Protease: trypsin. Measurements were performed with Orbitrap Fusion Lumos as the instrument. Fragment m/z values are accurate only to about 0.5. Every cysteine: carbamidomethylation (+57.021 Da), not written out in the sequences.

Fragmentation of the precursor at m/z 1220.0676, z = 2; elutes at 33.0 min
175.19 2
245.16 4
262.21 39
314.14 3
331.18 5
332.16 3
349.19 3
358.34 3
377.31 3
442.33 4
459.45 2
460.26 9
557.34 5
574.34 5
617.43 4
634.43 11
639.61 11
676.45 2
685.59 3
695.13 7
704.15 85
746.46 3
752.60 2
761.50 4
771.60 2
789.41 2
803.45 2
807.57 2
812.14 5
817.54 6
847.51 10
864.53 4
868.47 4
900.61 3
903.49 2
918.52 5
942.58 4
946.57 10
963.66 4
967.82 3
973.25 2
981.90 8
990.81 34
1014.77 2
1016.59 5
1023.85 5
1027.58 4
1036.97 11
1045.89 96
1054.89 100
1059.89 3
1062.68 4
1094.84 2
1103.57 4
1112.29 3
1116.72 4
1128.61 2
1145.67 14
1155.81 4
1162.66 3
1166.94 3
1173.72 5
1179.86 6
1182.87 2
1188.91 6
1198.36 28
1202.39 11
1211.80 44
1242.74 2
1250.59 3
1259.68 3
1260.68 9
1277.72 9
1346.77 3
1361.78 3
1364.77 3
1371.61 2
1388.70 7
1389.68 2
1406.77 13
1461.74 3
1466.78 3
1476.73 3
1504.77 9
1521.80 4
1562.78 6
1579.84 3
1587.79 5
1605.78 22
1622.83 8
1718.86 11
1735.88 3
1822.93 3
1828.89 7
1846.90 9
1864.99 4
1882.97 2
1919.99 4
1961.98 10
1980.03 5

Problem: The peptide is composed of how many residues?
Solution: 21 residues.

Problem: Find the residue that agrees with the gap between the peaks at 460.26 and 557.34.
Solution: With a residue mass of 97.05, proline (P) matches the gap of 97.08.

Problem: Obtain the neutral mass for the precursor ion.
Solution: That works out to 2438.121 Da: (m/z − 1.00728) × 2.

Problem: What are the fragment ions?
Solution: 1054.89 is y18++; 1045.89 is y18-H2O++; 704.15 is y12++; 262.21 is y2+; 990.81 is y17++; 1605.78 is y14-NH3+; 1145.67 is b10-NH3+; 1406.77 is y12+; 1718.86 is y15-NH3+; 634.43 is y5+; 639.61 is y11++; 1961.98 is y17-H2O+; 847.51 is y7-NH3+; 946.57 is y8-NH3+; 1504.77 is y13-NH3+; 1260.68 is y11-NH3+; 1277.72 is y11+; 460.26 is b4+; 1622.83 is y14+; 1388.70 is y12-H2O+; 817.54 is b7+; 812.14 is y14++; 1980.03 is y17+; 557.34 is b5+; 918.52 is b8+; 1016.59 is b9-NH3+; 1173.72 is y10-NH3+; 1521.80 is y13+; 963.66 is y8+; 868.47 is y15++; 761.50 is y13++; 442.33 is b4-H2O+; 1062.68 is y9+; 617.43 is y5-NH3+; 245.16 is y2-NH3+; 864.53 is y7+; 1864.99 is y16-H2O+; 1476.73 is b13+; 900.61 is b8-H2O+; 746.46 is y6-NH3+; 377.31 is y3+; 314.14 is b3-H2O+; 332.16 is b3+; 1735.88 is y15+; 1112.29 is y19++; 1259.68 is y11-H2O+; 1162.66 is b10+; 789.41 is a7+; 175.19 is y1+; 676.45 is a6+; 1882.97 is y16+

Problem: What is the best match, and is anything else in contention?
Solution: (ac)-SSDQPFITDESQVVTETRDSR [99%]

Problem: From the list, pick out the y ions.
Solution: y1, y2, y3, y5, y7, y8, y9, y11, y12, y13, y14, y15, y16, y17, y18 and y19.

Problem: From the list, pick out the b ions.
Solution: b3, b4, b5, b7, b8, b10 and b13.

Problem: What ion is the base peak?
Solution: m/z 1054.89 is due to y18++, that is, the last 18 residues (QPFITDESQVVTETRDSR), charge 2+.